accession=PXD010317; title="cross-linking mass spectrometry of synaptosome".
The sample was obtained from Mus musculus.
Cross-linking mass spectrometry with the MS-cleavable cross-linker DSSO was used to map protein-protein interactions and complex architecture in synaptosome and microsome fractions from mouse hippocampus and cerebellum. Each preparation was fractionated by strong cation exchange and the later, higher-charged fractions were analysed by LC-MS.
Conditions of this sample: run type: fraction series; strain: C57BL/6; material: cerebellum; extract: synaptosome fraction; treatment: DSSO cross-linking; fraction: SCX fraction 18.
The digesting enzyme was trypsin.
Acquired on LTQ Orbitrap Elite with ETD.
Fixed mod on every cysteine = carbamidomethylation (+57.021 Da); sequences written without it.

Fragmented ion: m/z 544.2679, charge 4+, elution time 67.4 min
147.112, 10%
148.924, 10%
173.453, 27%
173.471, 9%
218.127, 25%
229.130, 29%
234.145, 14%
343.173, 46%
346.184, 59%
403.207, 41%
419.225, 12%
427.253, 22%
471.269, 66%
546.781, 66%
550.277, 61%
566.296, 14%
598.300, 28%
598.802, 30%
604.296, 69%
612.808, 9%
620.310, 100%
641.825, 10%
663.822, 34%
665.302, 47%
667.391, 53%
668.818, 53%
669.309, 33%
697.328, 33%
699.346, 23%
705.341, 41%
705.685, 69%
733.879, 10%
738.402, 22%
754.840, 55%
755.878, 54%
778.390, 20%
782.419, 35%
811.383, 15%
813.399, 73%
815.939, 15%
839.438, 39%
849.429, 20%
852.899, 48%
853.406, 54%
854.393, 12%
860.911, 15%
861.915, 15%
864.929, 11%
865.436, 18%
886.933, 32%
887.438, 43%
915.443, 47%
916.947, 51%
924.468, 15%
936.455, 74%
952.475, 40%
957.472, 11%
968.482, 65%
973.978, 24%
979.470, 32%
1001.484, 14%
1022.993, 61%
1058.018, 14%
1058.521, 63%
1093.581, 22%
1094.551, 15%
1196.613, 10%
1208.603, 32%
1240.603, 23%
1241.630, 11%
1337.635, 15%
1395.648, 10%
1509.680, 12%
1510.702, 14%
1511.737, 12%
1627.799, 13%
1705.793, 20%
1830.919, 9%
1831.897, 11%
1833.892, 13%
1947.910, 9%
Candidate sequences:
#1 NPNKVPDGEDRSALDFGQSK, 99%
Chemical formula: C91H144N28O34
Monoisotopic mass: 2173.0400 Da
Error: +1.2 ppm
Intensity explained: 70%
Cleavages seen: 17 of 19
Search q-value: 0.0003
From protein: Reticulon-3 (Rtn3, Q9ES97)
Protein positions: 188-207
Observed mass: 2173.042 Da
Order not fixed by the main ion series: N1-P2, V5-P6
Peak labels: 147.11 -> y1+; 218.13 -> z2+; 229.13 -> c2+; 234.15 -> y2+; 343.17 -> c3+; 346.18 -> z3+; 403.21 -> z4+; 419.23 -> y4+; 471.27 -> c4+; 546.78 -> z10++; 550.28 -> z5+; 566.30 -> y5+; 604.30 -> z11++; 620.31 -> c11++; 663.82 -> c12++; 665.30 -> z6+; 667.39 -> c6+; 668.82 -> z12++; 697.33 -> z13++; 699.35 -> c13++; 754.84 -> z14++; 755.88 -> c14++; 778.39 -> z7+; 782.42 -> c7+; 813.40 -> c15++; 839.44 -> c8+; 849.43 -> z8+; 852.90 -> z16++; 853.41 -> z16++ isotope; 886.93 -> c16++; 887.44 -> c16++ isotope; 915.44 -> c17++; 916.95 -> z17++; 936.46 -> z9+; 952.48 -> y9+; 968.48 -> c9+; 973.98 -> z18++; 979.47 -> c18++; 1022.99 -> c19++; 1337.64 -> z12+H+; 1509.68 -> z14+H+; 1833.89 -> z17+H+